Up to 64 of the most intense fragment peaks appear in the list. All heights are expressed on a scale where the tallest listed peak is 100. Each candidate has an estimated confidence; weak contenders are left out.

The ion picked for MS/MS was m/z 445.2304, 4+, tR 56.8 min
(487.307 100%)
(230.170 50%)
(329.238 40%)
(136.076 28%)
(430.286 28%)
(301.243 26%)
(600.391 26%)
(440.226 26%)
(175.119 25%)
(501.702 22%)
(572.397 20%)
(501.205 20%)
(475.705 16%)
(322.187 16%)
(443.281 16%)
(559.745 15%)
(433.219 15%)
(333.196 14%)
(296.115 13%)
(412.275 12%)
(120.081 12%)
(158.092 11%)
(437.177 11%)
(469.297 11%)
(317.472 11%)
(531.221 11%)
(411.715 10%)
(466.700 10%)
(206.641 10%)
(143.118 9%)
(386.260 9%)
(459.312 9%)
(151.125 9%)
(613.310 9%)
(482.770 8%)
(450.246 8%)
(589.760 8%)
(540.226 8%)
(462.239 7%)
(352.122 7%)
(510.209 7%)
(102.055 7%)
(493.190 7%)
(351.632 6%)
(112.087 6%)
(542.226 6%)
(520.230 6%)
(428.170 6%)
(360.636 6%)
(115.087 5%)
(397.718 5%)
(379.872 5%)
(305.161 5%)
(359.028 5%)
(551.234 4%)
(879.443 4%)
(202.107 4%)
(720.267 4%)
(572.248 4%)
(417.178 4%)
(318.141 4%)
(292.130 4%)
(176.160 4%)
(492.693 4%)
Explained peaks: y1 +R at 175.119, y2 +F at 322.187, y9(2+) at 589.760, b1 +[TMT6plex]-V at 329.238, b2 +T at 430.286, b3 +G at 487.307, b4 +L at 600.391, y1-17 at 158.092, y2-17 at 305.161, y3-18 at 433.219, b2-18 at 412.275, b3-18 at 469.297, a1 at 301.243, a3 at 459.312, a4 at 572.397, Imm-E at 102.055, Imm-R-17 at 112.087, Imm-F at 120.081, Imm-Y at 136.076, intact tag at 230.170
Best match: [TMT6plex]-VTGLYEGNTYEFR
Posterior probability: 0.98
Modifications: a TMT 6/10/11-plex tag on the N-terminus | Calculated mass: 1776.8886 Da | Error: +2.2 ppm | Intensity explained: 54% | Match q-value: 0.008 | From protein: Titin (Ttn, A2ASS6) | Protein's organism: Mus musculus

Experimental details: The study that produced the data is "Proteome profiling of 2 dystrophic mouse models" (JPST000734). The sample analysed here came from Mus musculus. Sample conditions: strain: C57BL/6 background; material: tibialis anterior muscle; health: mixed: healthy and Duchenne muscular dystrophy models; multiplexed genotypes: wild type, mdx, mdx52 (3 mice each); fraction: IEF fraction 57. Digestion of the proteins employed trypsin. Fragmentation by HCD; spectra measured on Q Exactive.